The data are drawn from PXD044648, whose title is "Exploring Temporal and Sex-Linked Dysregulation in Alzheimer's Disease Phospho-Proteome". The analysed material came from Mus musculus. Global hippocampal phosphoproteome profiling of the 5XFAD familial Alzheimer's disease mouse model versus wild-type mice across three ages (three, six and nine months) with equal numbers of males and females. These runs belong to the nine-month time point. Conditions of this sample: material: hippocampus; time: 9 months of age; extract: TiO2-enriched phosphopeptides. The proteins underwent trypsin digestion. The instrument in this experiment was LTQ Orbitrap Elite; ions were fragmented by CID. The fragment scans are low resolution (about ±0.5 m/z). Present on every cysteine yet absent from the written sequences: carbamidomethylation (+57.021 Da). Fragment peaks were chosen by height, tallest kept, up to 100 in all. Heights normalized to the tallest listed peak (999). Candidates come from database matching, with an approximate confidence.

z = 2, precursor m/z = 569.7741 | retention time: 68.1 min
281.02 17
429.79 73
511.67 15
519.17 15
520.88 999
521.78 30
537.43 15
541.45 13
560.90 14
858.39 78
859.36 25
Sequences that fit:
  S[Phospho]LPEIDGLSK: uncertain
Measured neutral mass: 1137.534 Da
Peaks accounted for: 520.88: precursor-H3PO4++, 858.39: y8, 429.79: y8++, 859.36: y8 isotope, 281.02: b2